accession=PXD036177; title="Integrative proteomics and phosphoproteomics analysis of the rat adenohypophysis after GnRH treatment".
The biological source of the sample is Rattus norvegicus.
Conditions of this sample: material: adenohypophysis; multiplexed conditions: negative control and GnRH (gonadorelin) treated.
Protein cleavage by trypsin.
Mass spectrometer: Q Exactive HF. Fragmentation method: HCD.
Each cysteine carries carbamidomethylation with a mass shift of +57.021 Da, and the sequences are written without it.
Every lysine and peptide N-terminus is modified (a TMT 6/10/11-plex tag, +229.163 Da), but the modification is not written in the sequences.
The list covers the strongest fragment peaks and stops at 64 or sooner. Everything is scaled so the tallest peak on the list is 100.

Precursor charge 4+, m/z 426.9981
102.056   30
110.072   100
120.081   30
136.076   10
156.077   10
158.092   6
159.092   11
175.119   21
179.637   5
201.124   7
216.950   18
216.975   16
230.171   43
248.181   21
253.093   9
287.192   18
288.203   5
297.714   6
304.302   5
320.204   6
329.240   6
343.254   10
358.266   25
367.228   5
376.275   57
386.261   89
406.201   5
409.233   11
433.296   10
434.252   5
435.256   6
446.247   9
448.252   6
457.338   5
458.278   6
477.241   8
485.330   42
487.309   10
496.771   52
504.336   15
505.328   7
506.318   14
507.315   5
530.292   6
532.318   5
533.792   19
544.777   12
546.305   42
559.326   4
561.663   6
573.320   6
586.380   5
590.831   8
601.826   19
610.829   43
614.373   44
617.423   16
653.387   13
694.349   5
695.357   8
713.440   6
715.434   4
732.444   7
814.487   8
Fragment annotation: 102.056 -> imm E, 110.072 -> imm H, 201.124 -> VT internal, 230.171 -> tag ion, 287.192 -> b(1), 358.266 -> a(2), 376.275 -> y(1), 386.261 -> b(2), 446.247 -> y(5)++, 457.338 -> a(3), 485.330 -> b(3), 487.309 -> y(2)-NH3, 496.771 -> y(6)++, 504.336 -> y(2), 544.777 -> b(8)++, 546.305 -> y(7)++, 586.380 -> a(4), 601.826 -> y(8)-H2O++, 610.829 -> y(8)++, 614.373 -> b(4), 617.423 -> y(3), 713.440 -> b(5), 814.487 -> b(6)
Suggested sequence: GVVEVTHDLQK plus a sodium ion in place of a proton (+21.982 Da), site not determined
Certainty: 0.90
Measured neutral mass: 1703.963 Da